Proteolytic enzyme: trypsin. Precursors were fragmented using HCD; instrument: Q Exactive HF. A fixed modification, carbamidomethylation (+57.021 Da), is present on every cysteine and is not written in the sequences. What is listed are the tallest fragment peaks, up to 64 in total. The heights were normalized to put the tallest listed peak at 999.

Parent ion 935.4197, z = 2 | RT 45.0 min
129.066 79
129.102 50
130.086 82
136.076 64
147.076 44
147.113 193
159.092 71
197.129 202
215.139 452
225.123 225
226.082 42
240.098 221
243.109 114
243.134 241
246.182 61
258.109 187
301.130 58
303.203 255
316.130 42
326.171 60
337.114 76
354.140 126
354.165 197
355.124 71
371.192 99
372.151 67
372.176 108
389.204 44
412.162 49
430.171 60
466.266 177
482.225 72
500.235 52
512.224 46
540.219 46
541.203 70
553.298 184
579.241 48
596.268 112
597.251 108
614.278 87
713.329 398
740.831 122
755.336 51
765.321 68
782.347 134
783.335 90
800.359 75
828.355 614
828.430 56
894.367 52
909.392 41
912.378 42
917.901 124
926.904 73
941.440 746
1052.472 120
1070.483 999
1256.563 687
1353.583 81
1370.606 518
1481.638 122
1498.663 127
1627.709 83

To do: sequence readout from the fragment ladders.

The precursor m/z of 935.4197 at charge 2+ translates to a neutral mass of 1868.825 Da.

Reading from the C-terminal end, the y series starts at water plus a proton (19.018):
y1 147.113: +128.095 = K
y2 246.182: +99.069 = V
y3 303.203: +57.021 = G
y4 466.266: +163.063 = Y
y5 553.298: +87.032 = S
y6 713.329: +160.031 = C(+57.02)
y7 828.355: +115.026 = D
y8 941.440: +113.085 = L/I
y9 1070.483: +129.043 = E
y10 1256.563: +186.080 = W
y11 1370.606: +114.043 = N
y12 1498.663: +128.057 = Q
y13 1627.709: +129.046 = E
Gap between the last y ion and the whole peptide (MH+): 242.12 = a mass that would fit E + L/I, or K + N

b-ion series, N-terminus onward, starting at 1.007 (a proton):
b2 243.134: +242.127 = a mass that would fit E + L/I, or K + N
b3 372.176: +129.042 = E
b4 500.235: +128.059 = Q
b5 614.278: +114.043 = N
b6 800.359: +186.081 = W

Reading, N- to C-terminus: [242.127 Da]EQNWELDCSYGVK (unresolved stretches are given as masses). I and L are not distinguished.

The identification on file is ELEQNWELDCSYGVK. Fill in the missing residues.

242.127 = EL (calculated 242.127)
The peptide's calculated mass is 1868.825 Da.

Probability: 0.99
Assignments:
129.102  y1-18
130.086  y1-17
136.076  imm Y
147.113  y1
159.092  imm W
215.139  a2
225.123  b2-18
240.098  internal EQ-18
243.109  internal QN
243.134  b2
246.182  y2
258.109  internal EQ
301.130  internal NW
303.203  y3
316.130  internal WE
354.140  internal EQN-18
354.165  b3-18
371.192  internal LEQ
372.151  internal EQN
372.176  b3
412.162  internal NWE-18
430.171  internal NWE
466.266  y4
482.225  b4-18
500.235  b4
553.298  y5
596.268  b5-18
597.251  b5-17
614.278  b5
713.329  y6
740.831  y12-18(2+)
782.347  b6-18
783.335  b6-17
800.359  b6
828.355  y7
912.378  b7-17
926.904  precursor-17(2+)
941.440  y8
1052.472  y9-18
1070.483  y9
1256.563  y10
1353.583  y11-17
1370.606  y11
1481.638  y12-17
1498.663  y12
1627.709  y13